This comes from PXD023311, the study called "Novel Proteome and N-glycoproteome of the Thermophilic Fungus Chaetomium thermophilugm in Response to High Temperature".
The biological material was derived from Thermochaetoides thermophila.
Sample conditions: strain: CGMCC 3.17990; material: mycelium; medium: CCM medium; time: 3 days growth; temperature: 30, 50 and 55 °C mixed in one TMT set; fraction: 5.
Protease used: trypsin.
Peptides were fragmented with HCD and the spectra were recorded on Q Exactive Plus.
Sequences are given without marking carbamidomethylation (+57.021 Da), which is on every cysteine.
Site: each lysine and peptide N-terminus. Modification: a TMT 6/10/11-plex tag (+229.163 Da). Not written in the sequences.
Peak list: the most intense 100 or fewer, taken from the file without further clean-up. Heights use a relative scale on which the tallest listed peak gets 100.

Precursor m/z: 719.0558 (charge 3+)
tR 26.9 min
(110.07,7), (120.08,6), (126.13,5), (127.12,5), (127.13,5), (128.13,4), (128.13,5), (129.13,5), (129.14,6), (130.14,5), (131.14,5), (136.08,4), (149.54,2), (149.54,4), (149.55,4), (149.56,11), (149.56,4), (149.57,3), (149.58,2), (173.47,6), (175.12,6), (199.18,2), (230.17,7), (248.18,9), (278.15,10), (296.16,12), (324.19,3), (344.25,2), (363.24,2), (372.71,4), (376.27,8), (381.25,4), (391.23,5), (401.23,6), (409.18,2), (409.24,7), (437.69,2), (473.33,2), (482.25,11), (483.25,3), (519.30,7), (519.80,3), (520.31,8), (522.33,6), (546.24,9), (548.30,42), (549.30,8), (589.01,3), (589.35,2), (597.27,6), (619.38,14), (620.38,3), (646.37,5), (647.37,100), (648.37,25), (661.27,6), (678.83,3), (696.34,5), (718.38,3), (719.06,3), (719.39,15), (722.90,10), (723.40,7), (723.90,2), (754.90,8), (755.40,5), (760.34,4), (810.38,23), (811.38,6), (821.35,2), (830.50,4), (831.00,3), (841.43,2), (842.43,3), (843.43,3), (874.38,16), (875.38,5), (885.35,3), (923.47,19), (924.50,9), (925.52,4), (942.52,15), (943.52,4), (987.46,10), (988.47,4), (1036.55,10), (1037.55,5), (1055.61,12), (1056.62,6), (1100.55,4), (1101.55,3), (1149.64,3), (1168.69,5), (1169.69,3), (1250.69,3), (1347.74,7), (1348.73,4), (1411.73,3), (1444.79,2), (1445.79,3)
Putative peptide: GNFVPPTLLINVDHSM[Oxidation]R
Estimated confidence: 99%
Also possible: none
Modifications: oxidation on M16
Theoretical neutral mass: 2154.1458 Da
Intensity explained: 78%
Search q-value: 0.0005
Source protein: aldehyde dehydrogenase (NAD(+)) (CTHT_0031090, G0S486)
Protein positions: 346-362
Precursor neutral mass: 2154.146 Da
Ions assigned:
m/z 110.07: immonium H
m/z 120.08: immonium F
m/z 126.13: reporter ion
m/z 127.12: reporter ion
m/z 127.13: reporter ion
m/z 128.13: reporter ion
m/z 128.13: reporter ion
m/z 129.13: reporter ion
m/z 129.14: reporter ion
m/z 130.14: reporter ion
m/z 131.14: reporter ion
m/z 175.12: y1
m/z 230.17: cleaved tag
m/z 278.15: int. PPT-H2O
m/z 296.16: int. PPT
m/z 401.23: b2
m/z 409.18: y3
m/z 409.24: int. PPTL
m/z 437.69: y7²⁺
m/z 482.25: y4-CH4SO
m/z 483.25: y4-CH4SO+i
m/z 520.31: a3
m/z 522.33: int. PPTLL
m/z 546.24: y4
m/z 548.30: b3
m/z 549.30: b3+i
m/z 597.27: y5-CH4SO
m/z 619.38: a4
m/z 620.38: a4+i
m/z 647.37: b4
m/z 648.37: b4+i
m/z 661.27: y5
m/z 696.34: y6-CH4SO
m/z 719.06: precursor³⁺
m/z 722.90: y13-CH4SO²⁺
m/z 723.40: y13-CH4SO²⁺+i
m/z 723.90: y13-CH4SO²⁺+2i
m/z 754.90: y13²⁺
m/z 755.40: y13²⁺+i
m/z 760.34: y6
m/z 810.38: y7-CH4SO
m/z 811.38: y7-CH4SO+i
m/z 874.38: y7
m/z 875.38: y7+i
m/z 923.47: y8-CH4SO
m/z 942.52: b7
m/z 943.52: b7+i
m/z 987.46: y8
m/z 988.47: y8+i
m/z 1036.55: y9-CH4SO
m/z 1037.55: y9-CH4SO+i
m/z 1055.61: b8
m/z 1056.62: b8+i
m/z 1100.55: y9
m/z 1101.55: y9+i
m/z 1149.64: y10-CH4SO
m/z 1168.69: b9
m/z 1169.69: b9+i
m/z 1347.74: y12-CH4SO
m/z 1348.73: y12-CH4SO+i
m/z 1411.73: y12
m/z 1444.79: y13-CH4SO
m/z 1445.79: y13-CH4SO+i